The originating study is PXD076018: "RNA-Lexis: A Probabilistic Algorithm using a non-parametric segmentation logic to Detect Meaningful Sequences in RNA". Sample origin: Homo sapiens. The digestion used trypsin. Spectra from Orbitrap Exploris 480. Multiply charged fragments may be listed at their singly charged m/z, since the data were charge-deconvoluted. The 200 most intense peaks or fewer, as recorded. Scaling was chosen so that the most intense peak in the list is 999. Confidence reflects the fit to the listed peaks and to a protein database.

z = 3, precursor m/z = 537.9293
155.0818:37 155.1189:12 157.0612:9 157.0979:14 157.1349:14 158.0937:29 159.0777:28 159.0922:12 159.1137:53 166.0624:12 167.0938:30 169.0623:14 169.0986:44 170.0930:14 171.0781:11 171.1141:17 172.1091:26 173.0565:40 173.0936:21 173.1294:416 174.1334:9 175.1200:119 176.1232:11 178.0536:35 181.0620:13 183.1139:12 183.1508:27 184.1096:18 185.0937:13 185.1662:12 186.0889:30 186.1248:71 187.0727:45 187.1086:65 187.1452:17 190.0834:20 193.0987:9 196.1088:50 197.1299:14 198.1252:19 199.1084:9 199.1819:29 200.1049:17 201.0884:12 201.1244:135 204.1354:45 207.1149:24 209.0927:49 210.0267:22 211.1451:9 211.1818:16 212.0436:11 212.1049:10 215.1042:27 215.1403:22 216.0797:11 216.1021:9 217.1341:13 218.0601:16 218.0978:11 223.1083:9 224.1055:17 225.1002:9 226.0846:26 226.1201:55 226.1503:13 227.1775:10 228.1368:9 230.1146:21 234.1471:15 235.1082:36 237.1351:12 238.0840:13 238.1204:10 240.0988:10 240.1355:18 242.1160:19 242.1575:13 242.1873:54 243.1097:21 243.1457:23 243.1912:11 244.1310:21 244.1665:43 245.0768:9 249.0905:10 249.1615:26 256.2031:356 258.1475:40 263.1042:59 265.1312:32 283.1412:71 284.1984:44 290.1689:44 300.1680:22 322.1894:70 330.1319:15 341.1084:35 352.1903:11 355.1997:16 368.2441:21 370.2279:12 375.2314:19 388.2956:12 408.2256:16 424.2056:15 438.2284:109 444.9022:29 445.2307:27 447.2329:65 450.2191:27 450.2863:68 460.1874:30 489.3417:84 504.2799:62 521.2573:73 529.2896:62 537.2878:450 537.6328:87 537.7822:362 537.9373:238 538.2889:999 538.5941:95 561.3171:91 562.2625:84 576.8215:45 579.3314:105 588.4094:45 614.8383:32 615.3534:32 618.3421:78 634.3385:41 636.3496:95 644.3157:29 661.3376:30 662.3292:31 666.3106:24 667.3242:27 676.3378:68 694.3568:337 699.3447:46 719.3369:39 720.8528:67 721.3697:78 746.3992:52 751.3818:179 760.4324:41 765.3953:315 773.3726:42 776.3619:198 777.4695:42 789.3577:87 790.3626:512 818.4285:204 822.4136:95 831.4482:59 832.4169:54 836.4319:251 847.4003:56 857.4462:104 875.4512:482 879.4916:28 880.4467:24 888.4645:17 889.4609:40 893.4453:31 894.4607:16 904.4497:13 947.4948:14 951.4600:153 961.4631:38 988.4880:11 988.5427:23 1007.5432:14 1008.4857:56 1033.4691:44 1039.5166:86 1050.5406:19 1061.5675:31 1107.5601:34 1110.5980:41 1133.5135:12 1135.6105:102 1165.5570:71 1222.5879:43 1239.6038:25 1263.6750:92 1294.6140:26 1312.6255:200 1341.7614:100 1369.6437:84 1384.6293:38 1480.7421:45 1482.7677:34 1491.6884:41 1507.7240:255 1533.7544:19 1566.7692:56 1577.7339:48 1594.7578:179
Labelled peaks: y1-NH3 158.0937, y1 175.1200, y1 isotope 176.1232, y3-NH3++ 217.1341, b2-NH3 283.1412, y4++ 290.1689, b2 300.1680, y2 322.1894, internal DVD 330.1319, b7++ 424.2056, y3 450.2863, p+++ 537.9373, y4-H2O 561.3171, b4 562.2625, y4 579.3314, b5 661.3376, y5 694.3568, b12++ 719.3369, y6 765.3953, b6 776.3619, y7-H2O 818.4285, y7 836.4319, b7 847.4003, y8 951.4600, b9 1033.4691, y10 1165.5570, y11-H2O 1294.6140, y11 1312.6255
Interpretation: (+57.02)-NKFDVDAADEKFR
Probability correct: 0.70
Observed mass: 1610.766 Da